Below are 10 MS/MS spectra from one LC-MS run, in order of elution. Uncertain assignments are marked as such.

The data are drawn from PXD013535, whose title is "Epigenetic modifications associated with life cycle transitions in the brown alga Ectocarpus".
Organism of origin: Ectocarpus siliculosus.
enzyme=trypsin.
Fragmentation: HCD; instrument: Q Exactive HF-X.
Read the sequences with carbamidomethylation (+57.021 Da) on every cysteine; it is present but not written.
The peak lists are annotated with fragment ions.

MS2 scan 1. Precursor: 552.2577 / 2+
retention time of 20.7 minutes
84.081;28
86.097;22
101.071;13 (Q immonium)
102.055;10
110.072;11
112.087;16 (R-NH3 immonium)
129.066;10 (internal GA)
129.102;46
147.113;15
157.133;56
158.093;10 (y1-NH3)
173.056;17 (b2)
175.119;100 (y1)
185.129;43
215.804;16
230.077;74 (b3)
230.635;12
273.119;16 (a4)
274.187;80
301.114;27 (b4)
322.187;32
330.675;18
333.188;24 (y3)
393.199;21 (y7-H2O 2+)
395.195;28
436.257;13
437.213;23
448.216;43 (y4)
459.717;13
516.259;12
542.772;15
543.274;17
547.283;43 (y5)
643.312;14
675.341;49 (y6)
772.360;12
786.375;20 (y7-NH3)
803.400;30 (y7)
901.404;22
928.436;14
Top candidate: DGGAQQVDSAR
Conf.: confident, 99%
Chemical formula: C42H70N16O19 | Theoretical neutral mass: 1102.5003 Da | Mass error: +0.5 ppm | Bond coverage: 8 of 10 | Protein: RPN1 N-terminal domain-containing protein (Esi_0044_0001, D8LN95) | Measured neutral mass: 1102.501 Da

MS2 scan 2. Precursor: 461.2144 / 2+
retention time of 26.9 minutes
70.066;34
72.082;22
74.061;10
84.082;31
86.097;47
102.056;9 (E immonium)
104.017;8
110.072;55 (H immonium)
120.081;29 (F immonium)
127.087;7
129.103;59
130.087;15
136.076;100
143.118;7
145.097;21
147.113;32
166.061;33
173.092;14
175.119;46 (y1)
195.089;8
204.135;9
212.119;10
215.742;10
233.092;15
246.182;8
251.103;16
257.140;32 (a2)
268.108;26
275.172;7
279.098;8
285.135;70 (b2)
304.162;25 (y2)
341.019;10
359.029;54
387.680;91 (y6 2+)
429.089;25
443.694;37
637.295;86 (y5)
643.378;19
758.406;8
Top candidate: FHGFEER
Conf.: fairly confident, 95%
Chemical formula: C42H56N12O12 | Theoretical neutral mass: 920.4141 Da | Mass error: +0.2 ppm | Bond coverage: 4 of 6 | Protein: 2-oxoglutarate dehydrogenase, mitochondrial (OGDC, D7FKZ0) | Measured neutral mass: 920.414 Da

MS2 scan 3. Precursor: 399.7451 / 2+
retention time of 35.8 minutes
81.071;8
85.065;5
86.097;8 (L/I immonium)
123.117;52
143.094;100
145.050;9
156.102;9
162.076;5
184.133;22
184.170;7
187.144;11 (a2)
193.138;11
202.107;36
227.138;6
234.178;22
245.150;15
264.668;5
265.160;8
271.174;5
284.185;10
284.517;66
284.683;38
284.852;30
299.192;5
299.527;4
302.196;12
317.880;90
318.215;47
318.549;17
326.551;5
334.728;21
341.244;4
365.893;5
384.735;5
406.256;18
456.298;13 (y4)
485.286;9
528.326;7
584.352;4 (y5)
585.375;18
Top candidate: TLQLAPR
Conf.: fairly confident, 90%
Chemical formula: C35H63N11O10 | Theoretical neutral mass: 797.4759 Da | Mass error: -0.4 ppm | Bond coverage: 2 of 6 | Measured neutral mass: 797.476 Da

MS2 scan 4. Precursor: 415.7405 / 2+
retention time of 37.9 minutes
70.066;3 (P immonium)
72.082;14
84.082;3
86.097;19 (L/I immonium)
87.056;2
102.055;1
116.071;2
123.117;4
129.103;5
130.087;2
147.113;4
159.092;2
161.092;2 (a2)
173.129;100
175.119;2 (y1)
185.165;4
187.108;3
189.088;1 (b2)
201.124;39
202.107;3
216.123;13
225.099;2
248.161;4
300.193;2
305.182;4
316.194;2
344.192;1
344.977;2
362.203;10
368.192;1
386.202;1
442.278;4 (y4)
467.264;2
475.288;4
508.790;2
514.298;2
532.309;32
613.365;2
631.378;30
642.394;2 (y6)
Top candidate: STSLGIPR
Conf.: tentative, 55%
Next best: AVGIQNTK (doubtful, 5%)
The fragments do not clearly separate these candidates.
Measured neutral mass: 829.466 Da
Looks chimeric with: SLVGLGGTK [z=2] - y1 147.113, b2 201.124, y2 248.161, b3 300.193, y3 305.182, y4 362.203, y5 475.288, y6 532.309, y7 631.378

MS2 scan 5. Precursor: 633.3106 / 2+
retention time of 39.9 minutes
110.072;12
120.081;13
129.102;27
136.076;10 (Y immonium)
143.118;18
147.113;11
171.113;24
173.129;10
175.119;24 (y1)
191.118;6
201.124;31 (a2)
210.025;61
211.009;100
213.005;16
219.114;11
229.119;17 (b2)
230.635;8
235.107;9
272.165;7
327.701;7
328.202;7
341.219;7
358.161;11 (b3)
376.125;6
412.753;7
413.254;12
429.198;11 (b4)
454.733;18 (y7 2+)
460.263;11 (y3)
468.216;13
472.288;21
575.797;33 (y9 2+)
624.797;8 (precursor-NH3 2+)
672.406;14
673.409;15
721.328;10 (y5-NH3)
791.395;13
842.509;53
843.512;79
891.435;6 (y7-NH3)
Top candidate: DLEAVYDRER
Conf.: confident, 99%
Chemical formula: C53H84N16O20 | Theoretical neutral mass: 1264.6048 Da | Mass error: +1.5 ppm | Bond coverage: 6 of 9 | Protein: Uncharacterized protein (Esi_0186_0017, D8LH17) | Measured neutral mass: 1264.607 Da

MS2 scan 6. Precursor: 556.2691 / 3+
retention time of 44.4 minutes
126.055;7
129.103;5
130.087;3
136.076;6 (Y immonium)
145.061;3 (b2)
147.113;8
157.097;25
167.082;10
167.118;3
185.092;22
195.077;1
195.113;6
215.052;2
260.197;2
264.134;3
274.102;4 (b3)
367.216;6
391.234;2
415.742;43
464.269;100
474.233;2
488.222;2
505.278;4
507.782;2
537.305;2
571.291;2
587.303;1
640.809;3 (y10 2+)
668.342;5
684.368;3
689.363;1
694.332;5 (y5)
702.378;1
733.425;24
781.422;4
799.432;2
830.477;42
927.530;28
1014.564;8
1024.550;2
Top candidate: SGEIPM[+15.9949]DKVPYMQR
Conf.: fairly confident, 90%
Chemical formula: C71H115N19O23S2 | Theoretical neutral mass: 1665.7855 Da | Mass error: +0.0 ppm | Bond coverage: 4 of 13 | Protein: MRPL25 domain-containing protein (Esi_0058_0050, D7G4S4) | Measured neutral mass: 1665.785 Da

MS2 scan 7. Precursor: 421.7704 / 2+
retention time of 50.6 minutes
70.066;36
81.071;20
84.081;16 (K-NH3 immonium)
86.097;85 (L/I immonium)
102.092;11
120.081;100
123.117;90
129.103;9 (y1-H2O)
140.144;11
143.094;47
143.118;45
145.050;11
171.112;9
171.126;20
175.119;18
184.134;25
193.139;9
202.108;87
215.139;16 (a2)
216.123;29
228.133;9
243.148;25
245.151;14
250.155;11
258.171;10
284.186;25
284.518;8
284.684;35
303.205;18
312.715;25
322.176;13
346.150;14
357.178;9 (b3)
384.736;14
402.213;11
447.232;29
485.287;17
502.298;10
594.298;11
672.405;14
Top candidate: IENILLK
Conf.: tentative, 40%
Next best: LAVEGLLK (doubtful, 20%)
The fragments do not clearly separate these candidates.
Measured neutral mass: 841.526 Da

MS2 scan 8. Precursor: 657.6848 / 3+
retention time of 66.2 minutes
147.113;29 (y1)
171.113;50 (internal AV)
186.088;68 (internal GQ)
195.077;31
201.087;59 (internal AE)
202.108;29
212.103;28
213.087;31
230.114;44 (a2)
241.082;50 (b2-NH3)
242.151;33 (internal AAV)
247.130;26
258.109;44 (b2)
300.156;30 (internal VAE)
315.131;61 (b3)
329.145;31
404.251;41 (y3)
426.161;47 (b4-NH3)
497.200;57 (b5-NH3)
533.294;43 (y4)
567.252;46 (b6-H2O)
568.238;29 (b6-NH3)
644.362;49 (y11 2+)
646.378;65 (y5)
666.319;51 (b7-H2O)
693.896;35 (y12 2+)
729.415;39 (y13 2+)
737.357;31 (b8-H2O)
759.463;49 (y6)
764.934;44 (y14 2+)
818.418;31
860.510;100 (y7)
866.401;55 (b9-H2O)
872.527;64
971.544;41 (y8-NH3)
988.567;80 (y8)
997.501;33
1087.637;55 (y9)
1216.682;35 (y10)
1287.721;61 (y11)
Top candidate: QEGQAAVAEVQTLLEKEK
Conf.: confident, 99%
Chemical formula: C84H143N23O31 | Theoretical neutral mass: 1970.0320 Da | Mass error: +0.3 ppm | Bond coverage: 15 of 17 | Protein: Uncharacterized protein (Esi_0186_0017, D8LH17) | Measured neutral mass: 1970.033 Da

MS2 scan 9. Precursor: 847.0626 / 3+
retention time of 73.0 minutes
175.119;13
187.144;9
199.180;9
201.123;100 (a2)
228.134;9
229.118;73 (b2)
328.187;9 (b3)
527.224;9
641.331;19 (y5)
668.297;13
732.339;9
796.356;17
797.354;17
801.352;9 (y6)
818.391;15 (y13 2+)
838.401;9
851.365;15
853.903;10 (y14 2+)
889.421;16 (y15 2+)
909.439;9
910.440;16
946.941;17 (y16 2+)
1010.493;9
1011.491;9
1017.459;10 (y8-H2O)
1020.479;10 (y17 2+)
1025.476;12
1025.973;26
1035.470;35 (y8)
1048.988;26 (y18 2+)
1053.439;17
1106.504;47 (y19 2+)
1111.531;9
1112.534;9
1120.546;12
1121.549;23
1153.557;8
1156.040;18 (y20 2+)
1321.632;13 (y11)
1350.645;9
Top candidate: DLVDGFDAAWQSAKPHCPSYFK
Conf.: confident, 99%
Chemical formula: C116H163N29O34S | Theoretical neutral mass: 2538.1638 Da | Mass error: +0.9 ppm | Bond coverage: 12 of 21 | Protein: NADP-dependent oxidoreductase domain-containing protein (Esi_0341_0018, D7FYC6) | Measured neutral mass: 2538.166 Da

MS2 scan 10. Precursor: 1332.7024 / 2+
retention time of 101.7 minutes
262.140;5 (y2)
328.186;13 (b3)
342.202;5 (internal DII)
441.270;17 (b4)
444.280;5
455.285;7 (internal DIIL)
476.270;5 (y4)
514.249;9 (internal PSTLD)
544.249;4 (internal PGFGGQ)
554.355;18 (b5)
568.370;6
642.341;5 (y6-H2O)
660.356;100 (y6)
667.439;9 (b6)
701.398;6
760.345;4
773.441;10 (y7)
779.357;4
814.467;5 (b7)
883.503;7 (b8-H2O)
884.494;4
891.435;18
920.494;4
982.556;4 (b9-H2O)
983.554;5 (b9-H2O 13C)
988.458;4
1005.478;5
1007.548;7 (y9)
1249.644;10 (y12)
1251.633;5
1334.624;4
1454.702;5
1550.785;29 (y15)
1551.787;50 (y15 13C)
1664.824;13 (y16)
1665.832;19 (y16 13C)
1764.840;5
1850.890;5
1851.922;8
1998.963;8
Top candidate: VDIILLM[+15.9949]SVNPGFGGQSFIPSTLDK
Conf.: confident, 99%
Chemical formula: C121H194N28O37S | Theoretical neutral mass: 2663.3880 Da | Mass error: +0.8 ppm | Bond coverage: 13 of 24 | Protein: Ribulose-phosphate 3-epimerase (RPE, D8LBH8) | Measured neutral mass: 2663.390 Da